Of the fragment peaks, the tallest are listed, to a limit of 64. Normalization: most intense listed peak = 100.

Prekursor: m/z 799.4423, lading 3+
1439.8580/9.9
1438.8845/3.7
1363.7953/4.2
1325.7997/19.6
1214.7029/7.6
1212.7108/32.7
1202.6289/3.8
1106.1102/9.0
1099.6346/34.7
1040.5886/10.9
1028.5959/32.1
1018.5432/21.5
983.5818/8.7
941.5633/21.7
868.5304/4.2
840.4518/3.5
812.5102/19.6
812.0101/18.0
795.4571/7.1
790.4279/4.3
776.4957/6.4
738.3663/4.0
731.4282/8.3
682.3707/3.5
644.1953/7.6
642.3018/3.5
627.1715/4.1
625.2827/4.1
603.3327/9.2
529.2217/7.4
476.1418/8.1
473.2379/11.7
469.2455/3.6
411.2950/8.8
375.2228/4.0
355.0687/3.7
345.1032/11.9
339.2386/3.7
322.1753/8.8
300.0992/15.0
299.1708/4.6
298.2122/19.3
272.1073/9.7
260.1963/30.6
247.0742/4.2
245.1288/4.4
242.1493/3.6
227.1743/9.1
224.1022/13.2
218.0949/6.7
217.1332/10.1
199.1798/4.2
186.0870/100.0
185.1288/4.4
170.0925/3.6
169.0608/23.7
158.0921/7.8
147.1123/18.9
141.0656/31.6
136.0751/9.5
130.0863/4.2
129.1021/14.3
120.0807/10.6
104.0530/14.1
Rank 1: ANMDNDIALLLLASPIKLDDLK (0.99)
PTMs: none
Chemical formula: C106H182N26O34S
Theoretical neutral mass: 2395.3032 Da
Precursor error: +0.8 ppm
Bond coverage: 14 of 21
Source protein: Serine protease 55 (PRSS55, Q6UWB4)
Taxon: Homo sapiens
Precursor neutral mass: 2395.305 Da
Order taken from the database: A1-N2, D4-I7, A8-L9, P15-I16, L18-D19
Assignments: Imm-M = 104.05; y1-H2O = 129.10; y1-NH3 = 130.09; y1 = 147.11; a2 = 158.09; b2-NH3 = 169.06; IA internal = 185.13; b2 = 186.09; LL-CO internal = 199.18; LL internal = 227.17; MD internal = 247.07; y2 = 260.20; IAL internal = 298.21; b3-NH3 = 300.10; PIK internal = 339.24; DND internal = 345.10; y3 = 375.22; IALL internal = 411.30; MDND internal = 476.14; y5 = 603.33; b6-NH3 = 644.20; PIKLDD internal = 682.37; y6 = 731.43; y15^2 = 812.01; y15^2+i = 812.51; y8 = 941.56; y9 = 1028.60; y19^2 = 1040.59; y10 = 1099.63; y20^2 = 1106.11; y11 = 1212.71; y12 = 1325.80; y13 = 1438.88

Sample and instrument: Species: Homo sapiens. Sample details: material: ejaculated spermatozoa. The protease used was trypsin. Ion dissociation was performed by HCD.